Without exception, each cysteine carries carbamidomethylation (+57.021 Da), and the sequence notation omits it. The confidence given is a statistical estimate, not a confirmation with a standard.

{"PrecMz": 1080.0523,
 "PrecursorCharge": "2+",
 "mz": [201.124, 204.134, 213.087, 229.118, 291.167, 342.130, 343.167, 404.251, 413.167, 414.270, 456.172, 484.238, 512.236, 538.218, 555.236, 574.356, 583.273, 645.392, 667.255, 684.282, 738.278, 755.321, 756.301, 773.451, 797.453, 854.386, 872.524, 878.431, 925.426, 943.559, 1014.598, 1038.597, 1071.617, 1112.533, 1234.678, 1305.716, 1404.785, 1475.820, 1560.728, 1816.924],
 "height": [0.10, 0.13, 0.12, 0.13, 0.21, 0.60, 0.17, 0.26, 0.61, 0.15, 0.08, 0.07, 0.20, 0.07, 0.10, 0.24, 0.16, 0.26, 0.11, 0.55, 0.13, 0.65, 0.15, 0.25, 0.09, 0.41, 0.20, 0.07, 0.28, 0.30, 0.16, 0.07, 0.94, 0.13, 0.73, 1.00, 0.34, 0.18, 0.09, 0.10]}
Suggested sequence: (fo)-SINPDEAVAYGAAVQAGILSGK
Confidence: moderate
Competing matches: S(fo)INPDEAVAYGAAVQAGILSGK (very low)
Protein match: non-chaperonin molecular chaperone ATPase (SMACR_04972, A0A8S8ZGD3) | Position in protein: 451-472 | Organism: Sordaria macrospora | Precursor neutral mass: 2158.090 Da
Peak assignments, assuming the first:
| m/z | ion |
|---|---|
| 201.124 | a2 |
| 204.134 | y2 |
| 213.087 | int PD |
| 229.118 | b2 |
| 291.167 | y3 |
| 342.130 | int PDE |
| 404.251 | y4 |
| 413.167 | int PDEA |
| 456.172 | int NPDE |
| 512.236 | int PDEAV |
| 538.218 | b5-NH3 |
| 555.236 | b5 |
| 574.356 | y6 |
| 583.273 | int PDEAVA |
| 645.392 | y7 |
| 667.255 | b6-NH3 |
| 684.282 | b6 |
| 755.321 | b7 |
| 773.451 | y8 |
| 854.386 | b8 |
| 872.524 | y9 |
| 925.426 | b9 |
| 943.559 | y10 |
| 1014.598 | y11 |
| 1071.617 | y12 |
| 1234.678 | y13 |
| 1305.716 | y14 |
| 1404.785 | y15 |
| 1475.820 | y16 |

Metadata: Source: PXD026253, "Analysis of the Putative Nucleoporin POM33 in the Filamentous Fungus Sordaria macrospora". The sample derives from Sordaria macrospora. Conditions of this sample: material: mycelium; medium: biomalt maize medium (BMM), liquid; time: 3 days growth; extract: anti-TagRFP-T pulldown, in-gel tryptic digest. Peptides were produced with trypsin as the protease. MS/MS acquired on Q Exactive HF. Note that fragments of known charge are reported as if singly charged.